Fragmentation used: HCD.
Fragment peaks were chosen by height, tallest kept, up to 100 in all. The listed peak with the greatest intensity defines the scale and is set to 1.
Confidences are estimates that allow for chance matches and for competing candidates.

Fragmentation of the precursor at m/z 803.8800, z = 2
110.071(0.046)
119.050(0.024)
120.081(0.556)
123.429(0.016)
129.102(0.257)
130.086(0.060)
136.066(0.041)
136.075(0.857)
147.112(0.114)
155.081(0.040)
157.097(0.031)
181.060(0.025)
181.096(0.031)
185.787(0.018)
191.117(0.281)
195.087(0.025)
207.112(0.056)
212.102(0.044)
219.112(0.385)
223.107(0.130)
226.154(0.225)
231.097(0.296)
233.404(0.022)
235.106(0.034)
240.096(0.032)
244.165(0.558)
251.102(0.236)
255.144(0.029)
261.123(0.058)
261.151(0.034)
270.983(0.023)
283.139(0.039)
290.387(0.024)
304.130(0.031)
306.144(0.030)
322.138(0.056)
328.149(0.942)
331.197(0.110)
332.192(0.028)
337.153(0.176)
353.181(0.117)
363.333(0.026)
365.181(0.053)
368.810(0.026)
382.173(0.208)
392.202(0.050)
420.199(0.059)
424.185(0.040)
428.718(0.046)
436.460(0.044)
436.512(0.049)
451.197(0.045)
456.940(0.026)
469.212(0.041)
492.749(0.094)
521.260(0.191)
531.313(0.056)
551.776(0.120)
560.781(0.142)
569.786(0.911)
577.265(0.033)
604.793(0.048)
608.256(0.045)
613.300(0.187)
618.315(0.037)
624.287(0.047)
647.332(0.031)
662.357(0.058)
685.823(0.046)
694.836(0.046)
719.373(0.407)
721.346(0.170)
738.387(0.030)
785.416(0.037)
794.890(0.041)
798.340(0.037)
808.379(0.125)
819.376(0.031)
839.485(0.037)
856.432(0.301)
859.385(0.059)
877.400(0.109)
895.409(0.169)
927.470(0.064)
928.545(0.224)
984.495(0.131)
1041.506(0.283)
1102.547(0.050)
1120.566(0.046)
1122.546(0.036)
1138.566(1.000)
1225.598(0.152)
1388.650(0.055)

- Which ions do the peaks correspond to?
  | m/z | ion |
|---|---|
| 147.112 | y1 |
| 244.165 | y2 |
| 331.197 | y3 |
| 531.313 | y5 |
| 662.357 | y6 |
| 719.373 | y7 |
| 856.432 | y8 |
| 428.718 | y8++ |
| 927.470 | y9 |
| 984.495 | y10 |
| 492.749 | y10++ |
| 1041.506 | y11 |
| 521.260 | y11++ |
| 1138.566 | y12 |
| 569.786 | y12++ |
| 1225.598 | y13 |
| 613.300 | y13++ |
| 1388.650 | y14 |
| 694.836 | y14++ |
| 219.112 | b2 |
| 382.173 | b3 |
| 469.212 | b4 |
| 129.102 | y1-H2O |
| 130.086 | y1-NH3 |
| 226.154 | y2-H2O |
| 560.781 | y12-H2O++ |
| 604.793 | y13-NH3++ |
| 685.823 | y14-H2O++ |
| 721.346 | y15-H2O++ |
| 451.197 | b4-H2O |
| 191.117 | a2 |
| 155.081 | int PG |
| 195.087 | int HG |
| 207.112 | int AY-CO |
| 212.102 | int PGG |
| 223.107 | int YS-CO |
| 235.106 | int AY |
| 251.102 | int YS |
| 283.139 | int PGGA |
| 304.130 | int AYS-H2O |
| 322.138 | int AYS |
| 420.199 | int PGGAH |
| 110.071 | imm. H |
| 120.081 | imm. F |
| 136.075 | imm. Y |

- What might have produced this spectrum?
  FAYSPGGAHGMLSSPK, 0.90

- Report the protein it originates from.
  AT-rich interactive domain-containing protein 3A (ARID3A, Q99856), residues 359 to 374.

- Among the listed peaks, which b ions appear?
  b2, b3 and b4.

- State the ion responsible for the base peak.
  Peak at m/z 1138.566, assigned y12: the last 12 residues (PGGAHGMLSSPK), charge 1+.

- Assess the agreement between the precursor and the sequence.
  The calculated m/z is 803.8878, so the error is -9.7 ppm.